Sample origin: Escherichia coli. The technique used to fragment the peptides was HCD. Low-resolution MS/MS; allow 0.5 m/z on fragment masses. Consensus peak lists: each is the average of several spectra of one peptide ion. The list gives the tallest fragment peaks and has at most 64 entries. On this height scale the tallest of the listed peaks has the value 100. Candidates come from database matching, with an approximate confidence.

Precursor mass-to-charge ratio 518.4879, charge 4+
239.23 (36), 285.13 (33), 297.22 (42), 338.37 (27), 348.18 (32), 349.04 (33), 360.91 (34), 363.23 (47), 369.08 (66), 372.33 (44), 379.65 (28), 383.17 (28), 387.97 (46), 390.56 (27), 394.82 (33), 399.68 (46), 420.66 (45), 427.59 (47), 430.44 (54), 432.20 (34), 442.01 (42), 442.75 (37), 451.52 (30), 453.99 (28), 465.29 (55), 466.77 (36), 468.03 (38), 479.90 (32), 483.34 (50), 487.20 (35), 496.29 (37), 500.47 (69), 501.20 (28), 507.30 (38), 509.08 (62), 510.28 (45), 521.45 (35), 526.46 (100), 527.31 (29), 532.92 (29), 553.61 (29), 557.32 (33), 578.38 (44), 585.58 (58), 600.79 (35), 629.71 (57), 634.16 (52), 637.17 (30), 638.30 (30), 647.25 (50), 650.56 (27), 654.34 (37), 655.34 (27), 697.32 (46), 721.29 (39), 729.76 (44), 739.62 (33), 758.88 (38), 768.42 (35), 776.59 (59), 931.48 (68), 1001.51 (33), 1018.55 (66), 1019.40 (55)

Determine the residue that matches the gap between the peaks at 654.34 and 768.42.
Taking the difference yields 114.08, in agreement with asparagine (N), residue mass 114.04.

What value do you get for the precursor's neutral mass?
The expression (m/z − 1.00728) × 4 evaluates to 2069.922 Da.

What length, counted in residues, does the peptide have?
The peptide is 19 residues long.

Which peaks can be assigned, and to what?
y3 at 363.23; y4 at 526.46; y6 at 654.34; y7 at 768.42; y8 at 931.48; y9 at 1018.55; y10²⁺ at 578.38; b5 at 496.29; y9-H2O²⁺ or y9-NH3²⁺ at 501.20

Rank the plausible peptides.
VTASHTTAM(+15.99)HSYNGAYTSR 99%

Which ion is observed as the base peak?
m/z 526.46 represents y4, namely the last 4 residues (YTSR), charge 1+.